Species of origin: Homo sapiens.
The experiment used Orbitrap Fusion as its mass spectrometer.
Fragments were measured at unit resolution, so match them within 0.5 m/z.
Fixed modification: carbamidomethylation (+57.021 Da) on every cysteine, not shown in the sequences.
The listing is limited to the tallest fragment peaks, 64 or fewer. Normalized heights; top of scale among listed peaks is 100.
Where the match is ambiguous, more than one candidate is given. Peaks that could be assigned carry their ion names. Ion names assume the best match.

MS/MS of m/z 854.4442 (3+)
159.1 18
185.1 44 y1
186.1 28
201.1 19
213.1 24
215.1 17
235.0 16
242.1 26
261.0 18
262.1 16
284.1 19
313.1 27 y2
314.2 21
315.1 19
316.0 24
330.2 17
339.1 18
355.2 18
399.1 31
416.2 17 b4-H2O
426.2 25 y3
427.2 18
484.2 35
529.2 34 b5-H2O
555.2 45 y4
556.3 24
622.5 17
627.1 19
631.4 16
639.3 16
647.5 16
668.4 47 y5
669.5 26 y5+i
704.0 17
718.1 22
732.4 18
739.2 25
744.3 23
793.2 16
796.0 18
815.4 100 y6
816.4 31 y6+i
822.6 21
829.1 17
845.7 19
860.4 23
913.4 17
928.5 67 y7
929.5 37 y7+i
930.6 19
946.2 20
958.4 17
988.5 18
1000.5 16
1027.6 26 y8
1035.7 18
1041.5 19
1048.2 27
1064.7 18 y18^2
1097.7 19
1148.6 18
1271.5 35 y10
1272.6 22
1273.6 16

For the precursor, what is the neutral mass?
Neutral mass = 3 × (m/z − 1.00728) = 2560.311 Da.

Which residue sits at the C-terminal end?
Arginine (R).

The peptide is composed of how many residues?
The peptide is 22 residues long.

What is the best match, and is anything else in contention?
ANFTLPDVGDFLDEVLFIELQR[Label:13C(6)15N(4)]
Assignment confidence: 0.99